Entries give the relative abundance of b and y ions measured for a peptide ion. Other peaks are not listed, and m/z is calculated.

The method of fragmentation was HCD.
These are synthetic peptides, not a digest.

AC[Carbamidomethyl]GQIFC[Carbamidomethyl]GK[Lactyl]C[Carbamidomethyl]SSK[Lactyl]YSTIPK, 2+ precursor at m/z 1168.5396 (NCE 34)
147.11	112	y1
244.17	999	y2
289.10	531	b3
357.25	106	y3
545.33	155	y5
708.39	139	y6
995.54	85	y8

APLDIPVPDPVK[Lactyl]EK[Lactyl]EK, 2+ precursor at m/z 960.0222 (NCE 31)
147.11	92	y1
169.10	193	b2
276.16	89	y2
282.18	84	b3
397.21	999	b4
476.27	54	y3
510.29	509	b5
605.31	94	y4
607.32	405	y9++
705.38	24	y11++
706.41	64	b7
761.92	53	y12++
805.43	127	y5
1001.55	528	y7
1116.58	31	y8
1213.63	586	y9
1312.70	23	y10
1409.75	753	y11
1522.84	55	y12
1637.86	7	y13
1750.95	18	y14

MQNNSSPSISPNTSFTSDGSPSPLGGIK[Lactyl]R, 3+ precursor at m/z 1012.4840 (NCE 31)
175.12	456	y1
358.23	38	y6++
374.15	8	b3
375.24	91	y2
406.75	134	y7++
450.27	19	y8++
488.19	95	b4
488.32	61	y3
498.80	220	y9++
545.34	17	y4
575.22	170	b5
602.36	198	y5
715.45	21	y6
812.50	152	y7
839.43	30	y16++
959.43	226	b9
995.50	667	y19++
996.58	999	y9
1039.01	71	y20++
1046.46	86	b10
1083.62	30	y10
1140.64	62	y11
1187.60	46	y23++
1255.66	91	y12
1257.55	40	b12
1274.63	12	y25++
1342.70	107	y13
1443.74	37	y14
1445.63	21	b14
1590.81	16	y15
1592.70	85	b15
1677.84	51	y16

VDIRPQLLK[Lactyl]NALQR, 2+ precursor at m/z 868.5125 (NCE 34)
175.12	69	y1
215.10	11	b2
328.19	6	b3
484.29	28	b4
487.30	5	y4
568.35	5	b9++
601.34	7	y5
626.87	31	y10++
660.89	12	b11++
704.92	11	y11++
761.46	999	y12++
801.46	12	y6
818.98	7	y13++
822.48	5	b7
914.54	20	y7
935.57	8	b8
1027.63	16	y8
1135.68	8	b9
1155.68	5	y9
1249.73	6	b10
1252.74	153	y10
1320.76	16	b11
1433.85	18	b12
1561.91	17	b13

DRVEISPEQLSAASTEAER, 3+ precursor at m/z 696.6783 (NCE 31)
175.12	999	y1
375.20	50	y3
399.21	65	b7++
463.73	71	b8++
500.25	119	b4
504.24	96	y4
527.76	214	b9++
584.30	285	b10++
605.29	216	y5
613.33	434	b5
627.82	35	b11++
692.32	565	y6
700.36	800	b6
763.36	548	y7
834.40	314	y8
921.43	620	y9
926.46	423	b8
1034.51	60	y10
1054.52	116	b9

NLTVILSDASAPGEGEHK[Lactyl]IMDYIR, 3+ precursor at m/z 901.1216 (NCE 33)
175.12	88	y1
228.13	31	b2
288.20	39	y2
329.18	26	b3
428.25	999	b4
505.77	26	y7++
541.33	128	b5
697.33	135	y5
741.45	97	b7
810.42	198	y6
923.44	73	y16++
1010.53	205	y7
1147.59	76	y8
1237.62	38	y22++

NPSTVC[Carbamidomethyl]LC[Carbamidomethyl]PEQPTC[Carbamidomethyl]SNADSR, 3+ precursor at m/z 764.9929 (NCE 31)
175.12	591	y1
212.10	11	b2
262.15	544	y2
377.18	42	y3
400.18	35	b4
448.22	17	y4
455.69	88	y8++
499.25	104	b5
504.21	502	y9++
562.26	176	y5
649.29	131	y6
659.28	53	b6
681.29	106	y12++
772.37	190	b7
809.32	232	y7
910.37	74	y8
932.40	200	b8
1007.42	999	y9
1135.48	177	y10
1158.49	45	b10
1286.55	100	b11
1361.58	40	y12

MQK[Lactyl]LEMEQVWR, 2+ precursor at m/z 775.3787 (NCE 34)
175.12	703	y1
260.11	373	b2
361.20	207	y2
460.22	625	b3
460.27	73	y3
588.33	315	y4
717.37	195	y5
848.41	530	y6
977.45	999	y7
1090.54	903	y8
1290.65	741	y9

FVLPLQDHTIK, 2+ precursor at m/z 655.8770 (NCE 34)
147.11	214	y1
247.14	818	b2
260.20	39	y2
360.23	32	b3
361.24	87	y3
427.74	47	y7++
476.27	538	y8++
498.30	197	y4
532.81	127	y9++
613.33	79	y5
741.39	208	y6
854.47	183	y7
951.53	999	y8
1051.56	25	b9
1064.61	213	y9